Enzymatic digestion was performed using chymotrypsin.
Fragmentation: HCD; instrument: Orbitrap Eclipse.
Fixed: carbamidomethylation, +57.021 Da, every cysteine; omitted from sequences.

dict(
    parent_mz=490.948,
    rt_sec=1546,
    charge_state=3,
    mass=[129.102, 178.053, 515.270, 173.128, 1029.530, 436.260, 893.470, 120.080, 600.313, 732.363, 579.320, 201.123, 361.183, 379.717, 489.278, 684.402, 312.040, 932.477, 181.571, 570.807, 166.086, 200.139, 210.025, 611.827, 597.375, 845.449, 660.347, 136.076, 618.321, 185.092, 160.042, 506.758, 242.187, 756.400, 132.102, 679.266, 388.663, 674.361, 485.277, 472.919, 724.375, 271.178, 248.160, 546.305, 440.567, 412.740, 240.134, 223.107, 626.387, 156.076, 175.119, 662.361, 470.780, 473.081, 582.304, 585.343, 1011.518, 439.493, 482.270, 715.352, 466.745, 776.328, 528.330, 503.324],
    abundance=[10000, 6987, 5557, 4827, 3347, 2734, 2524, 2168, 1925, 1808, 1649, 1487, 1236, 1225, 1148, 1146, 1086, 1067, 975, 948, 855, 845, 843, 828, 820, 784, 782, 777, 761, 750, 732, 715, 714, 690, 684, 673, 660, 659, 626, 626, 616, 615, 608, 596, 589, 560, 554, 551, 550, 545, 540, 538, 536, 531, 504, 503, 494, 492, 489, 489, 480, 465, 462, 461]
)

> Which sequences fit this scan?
{"SLIKPSINEKGER": "almost certain"}

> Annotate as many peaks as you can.
173.128 [a2+]; 175.119 [y1+]; 201.123 [b2+]; 361.183 [y3+]; 466.745 [y8++]; 485.277 [prec-NH3+++]; 489.278 [y4+]; 506.758 [y9-NH3++]; 515.270 [y9++]; 570.807 [y10-NH3++]; 579.320 [y10++]; 600.313 [y5-H2O+]; 618.321 [y5+]; 626.387 [b6+]; 732.363 [y6+]; 845.449 [y7+]; 932.477 [y8+]; 1011.518 [y9-H2O+]; 1029.530 [y9+]

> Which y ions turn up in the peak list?
y1, y3, y4, y5, y6, y7, y8, y9 and y10.

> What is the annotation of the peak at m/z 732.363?
The peak at m/z 732.363 comes from y6+, that is, the last 6 residues (NEKGER), charge 1+.